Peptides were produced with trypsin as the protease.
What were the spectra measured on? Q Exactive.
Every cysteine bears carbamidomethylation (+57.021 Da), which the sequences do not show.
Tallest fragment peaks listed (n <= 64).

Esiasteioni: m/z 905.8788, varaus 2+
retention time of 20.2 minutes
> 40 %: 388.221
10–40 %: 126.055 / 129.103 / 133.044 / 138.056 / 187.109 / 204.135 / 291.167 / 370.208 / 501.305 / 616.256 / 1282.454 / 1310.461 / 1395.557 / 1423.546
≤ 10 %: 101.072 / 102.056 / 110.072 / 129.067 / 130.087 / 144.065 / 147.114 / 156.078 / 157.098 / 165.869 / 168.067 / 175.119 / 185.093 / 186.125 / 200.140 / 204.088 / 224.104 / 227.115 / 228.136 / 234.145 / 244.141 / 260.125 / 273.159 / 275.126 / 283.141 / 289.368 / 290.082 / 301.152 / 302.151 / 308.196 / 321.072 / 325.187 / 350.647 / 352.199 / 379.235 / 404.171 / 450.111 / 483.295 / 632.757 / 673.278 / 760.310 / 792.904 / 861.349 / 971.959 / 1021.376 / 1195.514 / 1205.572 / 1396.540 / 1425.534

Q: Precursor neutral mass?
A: Neutral mass = 2 × (m/z − 1.00728) = 1809.743 Da.

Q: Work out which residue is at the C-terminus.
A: K, lysine.

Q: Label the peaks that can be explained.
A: y1 (147.114), y2 (204.135), y3 (291.167), y4 (388.221), y5 (501.305), y11 (1195.514), b2 (244.141), b3 (404.171), b5 (616.256), b6 (673.278), b7 (760.310), b8 (861.349), b9 (1021.376), b11 (1310.461), b12 (1423.546), y1-18 (129.103), y1-17 (130.087), y2-18 (186.125), y2-17 (187.109), y3-18 (273.159), y4-18 (370.208), y5-18 (483.295), b2-17 (227.115), a12 (1395.557), internal PS-28 (157.098), internal PS (185.093), internal CE (290.082), internal CC (321.072), internal CCE (450.111), immonium E (102.056), immonium C(cam) (133.044)

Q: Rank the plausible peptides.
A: SRCPDGSTCCELPSGK [0.99]

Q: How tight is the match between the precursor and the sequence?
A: Theory gives m/z 905.8795; the error is then -0.7 ppm.

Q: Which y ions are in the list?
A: y1, y2, y3, y4, y5 and y11.